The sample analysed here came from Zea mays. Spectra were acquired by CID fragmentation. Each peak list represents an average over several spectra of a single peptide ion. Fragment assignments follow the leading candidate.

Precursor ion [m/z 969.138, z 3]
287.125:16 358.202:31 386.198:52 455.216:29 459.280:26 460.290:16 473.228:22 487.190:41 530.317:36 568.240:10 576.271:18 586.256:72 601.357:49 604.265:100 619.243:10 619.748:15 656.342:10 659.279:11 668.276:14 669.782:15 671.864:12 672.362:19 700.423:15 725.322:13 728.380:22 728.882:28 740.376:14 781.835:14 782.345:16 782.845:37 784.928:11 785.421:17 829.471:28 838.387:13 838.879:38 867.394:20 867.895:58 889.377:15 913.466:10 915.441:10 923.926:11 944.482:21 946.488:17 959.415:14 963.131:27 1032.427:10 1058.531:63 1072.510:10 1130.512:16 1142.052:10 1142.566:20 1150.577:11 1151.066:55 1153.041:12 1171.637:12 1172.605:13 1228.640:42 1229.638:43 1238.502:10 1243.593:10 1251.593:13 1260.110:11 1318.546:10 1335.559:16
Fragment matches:
  459.280 y5
  530.317 y6 +A
  601.357 y7 +A
  700.423 y8 +V
  829.471 y9 +Q[+0.9840]
  944.482 y10 +D
  1172.605 y12 +LN[+0.9840]
  1229.638 y13 +G
  671.864 y14^2+ +L
  287.125 b4
  386.198 b5 +V
  473.228 b6 +S
  604.265 b7 +M
  889.377 b10 +PGM
  1335.559 b14
  1142.566 y23-H2O^2+
  1251.593 y25-H2O^2+
  455.216 b6-H2O
  586.256 b7-H2O
  358.202 a5
  576.271 a7
  963.131 p-H2O^3+
  460.290 y5 M+1
  672.362 y14^2+ M+1
Candidate: SGAAVSMPGMMDTVLN[+0.9840]LGLN[+0.9840]DQ[+0.9840]VAAGLAAK, near certain, 99%
Modified residues: deamidation on N16, deamidation on N20 and deamidation on Q22 | Monoisotopic mass: 2904.3919 Da | Share of listed intensity explained: 48% | Backbone bonds with an ion: 15 of 29 | Protein: Pyruvate, phosphate dikinase 2 (PPDK2, Q42368) | Residues: 105-134